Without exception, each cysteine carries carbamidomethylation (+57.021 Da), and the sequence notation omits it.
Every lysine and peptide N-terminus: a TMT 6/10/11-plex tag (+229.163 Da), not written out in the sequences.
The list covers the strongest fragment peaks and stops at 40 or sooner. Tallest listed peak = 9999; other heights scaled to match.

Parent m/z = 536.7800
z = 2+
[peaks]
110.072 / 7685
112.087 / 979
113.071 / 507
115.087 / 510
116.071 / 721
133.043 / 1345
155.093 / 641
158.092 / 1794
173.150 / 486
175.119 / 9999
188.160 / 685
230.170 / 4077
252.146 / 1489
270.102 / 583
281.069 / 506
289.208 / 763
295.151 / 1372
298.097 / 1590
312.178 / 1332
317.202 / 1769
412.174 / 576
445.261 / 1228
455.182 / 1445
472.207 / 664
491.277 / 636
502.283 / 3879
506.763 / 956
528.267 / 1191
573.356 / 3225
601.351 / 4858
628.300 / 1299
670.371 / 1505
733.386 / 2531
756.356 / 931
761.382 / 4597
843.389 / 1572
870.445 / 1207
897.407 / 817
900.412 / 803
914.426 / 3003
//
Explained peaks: 175.119 = y1 +R; 312.178 = y2 +H; 472.207 = y3 +C; 628.300 = y5 +GV; 756.356 = y6 +Q; 317.202 = b1 +S; 445.261 = b2 +Q; 502.283 = b3 +G; 601.351 = b4 +V; 761.382 = b5 +C; 158.092 = y1-NH3; 295.151 = y2-NH3; 455.182 = y3-NH3; 289.208 = a1; 573.356 = a4; 733.386 = a5; 528.267 = precursor-NH3 2+; 270.102 = internal-CH-CO; 298.097 = internal-CH; 110.072 = H immonium; 112.087 = R-NH3 immonium; 133.043 = C(cam) immonium; 230.170 = intact tag
Candidate: SQGVCHR (almost certain)
Precursor error: +0.7 ppm
Explained intensity: 78%
Bonds covered: 6 of 6
Specificity: one end was not made by the enzyme
Residues the ladder does not order: none

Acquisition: The sample was sourced from Homo sapiens. Conditions of this sample: material: lysate mix of HEK293, K-562, HepG2 cells and placenta; method: kinobeads pull-down, TMT labelled. Enzyme used for proteolysis: trypsin.